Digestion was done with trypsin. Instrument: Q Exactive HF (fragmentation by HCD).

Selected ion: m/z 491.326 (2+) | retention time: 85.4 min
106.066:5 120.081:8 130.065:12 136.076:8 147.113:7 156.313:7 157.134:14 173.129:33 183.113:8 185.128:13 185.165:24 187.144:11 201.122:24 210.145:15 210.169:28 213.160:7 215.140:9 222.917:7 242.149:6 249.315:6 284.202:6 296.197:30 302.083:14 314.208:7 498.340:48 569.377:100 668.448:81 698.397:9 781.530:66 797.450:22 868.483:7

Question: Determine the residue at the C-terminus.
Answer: Arginine, symbol R.

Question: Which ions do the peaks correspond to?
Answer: {"498.340": "y4", "569.377": "y5 +A", "668.448": "y6 +V", "781.530": "y7 +L", "201.122": "b2 +VT", "314.208": "b3 +L", "183.113": "b2-H2O", "296.197": "b3-H2O", "173.129": "a2", "185.165": "int(LV-CO)", "187.144": "int(TL-CO)", "213.160": "int(LV)", "215.140": "int(TL)"}

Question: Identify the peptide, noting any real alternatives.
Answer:
1. VTLVAPLIR (0.99)

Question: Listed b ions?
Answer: b2 and b3.